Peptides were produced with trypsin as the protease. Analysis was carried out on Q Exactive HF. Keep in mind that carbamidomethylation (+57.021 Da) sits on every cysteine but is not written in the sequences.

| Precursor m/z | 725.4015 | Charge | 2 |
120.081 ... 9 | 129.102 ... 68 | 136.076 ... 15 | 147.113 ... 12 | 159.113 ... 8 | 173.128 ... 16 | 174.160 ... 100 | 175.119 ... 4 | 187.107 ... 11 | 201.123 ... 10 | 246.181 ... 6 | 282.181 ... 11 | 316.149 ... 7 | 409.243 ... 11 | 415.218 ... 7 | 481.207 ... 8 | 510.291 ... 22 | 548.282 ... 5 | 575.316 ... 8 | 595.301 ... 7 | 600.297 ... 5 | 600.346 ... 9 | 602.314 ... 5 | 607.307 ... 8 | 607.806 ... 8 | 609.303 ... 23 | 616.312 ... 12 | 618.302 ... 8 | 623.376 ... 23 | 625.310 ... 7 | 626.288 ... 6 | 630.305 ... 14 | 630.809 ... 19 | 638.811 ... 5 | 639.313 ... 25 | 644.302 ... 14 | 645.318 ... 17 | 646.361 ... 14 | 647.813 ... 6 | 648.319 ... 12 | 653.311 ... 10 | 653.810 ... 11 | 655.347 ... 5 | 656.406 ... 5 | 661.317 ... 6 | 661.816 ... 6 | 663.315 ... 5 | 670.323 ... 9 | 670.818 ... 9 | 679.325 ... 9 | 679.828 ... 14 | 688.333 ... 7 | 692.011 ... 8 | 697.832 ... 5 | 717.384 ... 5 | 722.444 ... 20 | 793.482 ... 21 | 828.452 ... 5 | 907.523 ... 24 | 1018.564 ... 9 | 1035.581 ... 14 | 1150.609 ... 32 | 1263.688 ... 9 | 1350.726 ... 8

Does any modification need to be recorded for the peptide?
No modifications to list.

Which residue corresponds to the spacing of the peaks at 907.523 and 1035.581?
The match is glutamine (Q): gap 128.058, residue mass 128.059.

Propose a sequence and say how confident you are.
VSLDQNAVLTYVK
Reliability: 0.99

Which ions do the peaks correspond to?
| m/z | ion |
|---|---|
| 129.10 | y1-H2O |
| 136.08 | Y immonium |
| 147.11 | y1 |
| 159.11 | a2 |
| 187.11 | b2 |
| 246.18 | y2 |
| 282.18 | b3-H2O |
| 316.15 | int SLD |
| 409.24 | y3 |
| 415.22 | b4 |
| 510.29 | y4 |
| 623.38 | y5 |
| 639.31 | b6-H2O |
| 722.44 | y6 |
| 793.48 | y7 |
| 907.52 | y8 |
| 1018.56 | y9-NH3 |
| 1035.58 | y9 |
| 1150.61 | y10 |
| 1263.69 | y11 |
| 1350.73 | y12 |

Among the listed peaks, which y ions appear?
y1, y2, y3, y4, y5, y6, y7, y8, y9, y10, y11 and y12.

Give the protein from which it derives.
ErfK/YbiS/YcfS/YnhG family protein (JH395_13125, A0A165GVX5, Lactiplantibacillus plantarum), residues 254 to 266 (shared; other genes: 1).

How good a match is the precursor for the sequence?
With a calculated m/z of 725.4010, the error comes to +0.7 ppm.